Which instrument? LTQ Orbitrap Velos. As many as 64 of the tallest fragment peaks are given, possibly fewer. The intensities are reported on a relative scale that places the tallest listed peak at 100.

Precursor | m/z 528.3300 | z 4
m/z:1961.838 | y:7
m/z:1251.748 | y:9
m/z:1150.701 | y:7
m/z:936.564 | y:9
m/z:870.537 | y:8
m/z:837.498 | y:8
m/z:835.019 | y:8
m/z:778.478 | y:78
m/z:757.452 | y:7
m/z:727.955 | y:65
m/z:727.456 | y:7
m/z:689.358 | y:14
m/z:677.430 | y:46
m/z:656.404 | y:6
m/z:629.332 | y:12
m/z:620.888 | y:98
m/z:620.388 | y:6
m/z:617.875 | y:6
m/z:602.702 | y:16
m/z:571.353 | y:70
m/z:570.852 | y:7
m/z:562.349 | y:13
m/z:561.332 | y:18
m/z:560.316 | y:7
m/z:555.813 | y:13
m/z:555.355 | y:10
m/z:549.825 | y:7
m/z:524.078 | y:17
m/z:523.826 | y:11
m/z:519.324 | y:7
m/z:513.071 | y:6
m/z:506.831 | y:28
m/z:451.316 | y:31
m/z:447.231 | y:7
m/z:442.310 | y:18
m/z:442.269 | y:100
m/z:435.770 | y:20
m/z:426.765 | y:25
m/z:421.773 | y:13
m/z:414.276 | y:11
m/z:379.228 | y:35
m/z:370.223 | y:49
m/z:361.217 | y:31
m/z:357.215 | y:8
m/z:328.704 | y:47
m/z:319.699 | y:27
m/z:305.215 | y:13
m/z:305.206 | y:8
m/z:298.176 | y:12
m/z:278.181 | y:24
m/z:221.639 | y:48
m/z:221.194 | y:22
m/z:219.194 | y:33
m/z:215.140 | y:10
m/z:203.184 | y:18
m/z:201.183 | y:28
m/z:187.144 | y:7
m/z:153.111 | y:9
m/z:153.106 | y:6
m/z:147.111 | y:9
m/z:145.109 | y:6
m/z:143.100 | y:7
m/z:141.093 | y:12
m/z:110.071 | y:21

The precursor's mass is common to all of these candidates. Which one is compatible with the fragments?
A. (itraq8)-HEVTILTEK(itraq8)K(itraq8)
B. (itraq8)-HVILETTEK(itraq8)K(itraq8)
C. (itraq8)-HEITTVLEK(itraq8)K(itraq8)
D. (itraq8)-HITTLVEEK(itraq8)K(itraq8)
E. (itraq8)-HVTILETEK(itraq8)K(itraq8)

Select D ((itraq8)-HITTLVEEK(itraq8)K(itraq8)). Ion matches (b and y): 7 for A, 7 for B, 7 for C, 21 for D and 7 for E.

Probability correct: 99%
Marked peaks: 442.269 -> b1, 620.888 -> y5^2, 778.478 -> y8^2, 571.353 -> y4^2, 727.955 -> y7^2, 370.223 -> b4-18^2, 221.639 -> b1^2, 328.704 -> b3^2, 677.430 -> y6^2, 379.228 -> b4^2, 451.316 -> y1, 506.831 -> y3^2, 319.699 -> b3-18^2, 426.765 -> b5-18^2, 278.181 -> b2^2, 110.071 -> H immonium, 435.770 -> b5^2, 442.310 -> y2^2, 524.078 -> p-17^4, 562.349 -> y4-18^2, 305.215 -> whole tag, 523.826 -> p-18^4, 215.140 -> internal-IT, 555.355 -> b2, 835.019 -> y9^2, 870.537 -> b5, 519.324 -> y8^3, 187.144 -> internal-IT-28, 757.452 -> b4, 549.825 -> b7^2, 656.404 -> b3